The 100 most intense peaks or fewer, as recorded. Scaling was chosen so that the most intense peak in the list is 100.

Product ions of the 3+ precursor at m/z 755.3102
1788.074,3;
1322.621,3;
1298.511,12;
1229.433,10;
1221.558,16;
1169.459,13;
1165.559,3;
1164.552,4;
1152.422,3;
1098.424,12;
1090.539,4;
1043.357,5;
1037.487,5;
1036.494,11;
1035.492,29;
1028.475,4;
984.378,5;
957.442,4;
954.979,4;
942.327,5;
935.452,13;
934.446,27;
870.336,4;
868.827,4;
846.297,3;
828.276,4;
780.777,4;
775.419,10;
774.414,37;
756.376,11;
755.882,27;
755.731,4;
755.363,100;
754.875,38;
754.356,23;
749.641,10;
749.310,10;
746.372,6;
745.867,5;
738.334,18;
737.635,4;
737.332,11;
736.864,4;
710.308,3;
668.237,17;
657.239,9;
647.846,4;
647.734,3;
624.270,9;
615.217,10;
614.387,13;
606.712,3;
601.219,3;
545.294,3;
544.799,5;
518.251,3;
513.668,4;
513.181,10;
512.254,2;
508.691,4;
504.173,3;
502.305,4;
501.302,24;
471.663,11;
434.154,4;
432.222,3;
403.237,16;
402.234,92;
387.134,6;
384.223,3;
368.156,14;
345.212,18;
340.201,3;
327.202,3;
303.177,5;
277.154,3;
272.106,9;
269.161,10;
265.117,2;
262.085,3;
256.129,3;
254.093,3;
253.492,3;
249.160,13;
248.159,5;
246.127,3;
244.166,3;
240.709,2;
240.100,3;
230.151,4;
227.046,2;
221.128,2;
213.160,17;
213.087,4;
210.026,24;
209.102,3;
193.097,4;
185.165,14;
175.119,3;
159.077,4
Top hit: C[Pyro-carbamidomethyl]KDGSHC[Carbamidomethyl]NTGETC[Carbamidomethyl]C[Carbamidomethyl]LVGPTK 0.75; or something unlisted 0.25
Neutral mass: 2262.909 Da
Explained peaks:
ion	m/z
y4	402.23
y7	774.41
y9	1035.49
y8	934.45
y5	501.30
y3	345.21
b6	668.24
int LV	213.16
y11	1221.56
y4+i	403.24
int LV-CO	185.17
y8+i	935.45
y6	614.39
y9+i	1036.49
b8²⁺	471.66
b11	1229.43
b11²⁺	615.22
y7+i	775.42
b5-H2O	513.18
prec-H2O³⁺+i	749.64
prec-H2O³⁺	749.31
b2	272.11
b3	387.13
b8	942.33
y2	248.16
b9	1043.36
y2-H2O	230.15
y5+i	502.31
int C[Carbamidomethyl]C[Carbamidomethyl]L	434.15
b7	828.28
b9-NH3²⁺	513.67
int TG	159.08
y4-H2O	384.22
y13-NH3²⁺	710.31
y9²⁺	518.25
b11-NH3²⁺	606.71
b2-H2O	254.09
int TC[Carbamidomethyl]	262.09
y3-H2O	327.20
int GPT	256.13

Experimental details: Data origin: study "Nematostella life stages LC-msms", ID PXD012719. Species: Nematostella vectensis. Protein cleavage by trypsin. Instrument used: Q Exactive. Fragmentation used: HCD.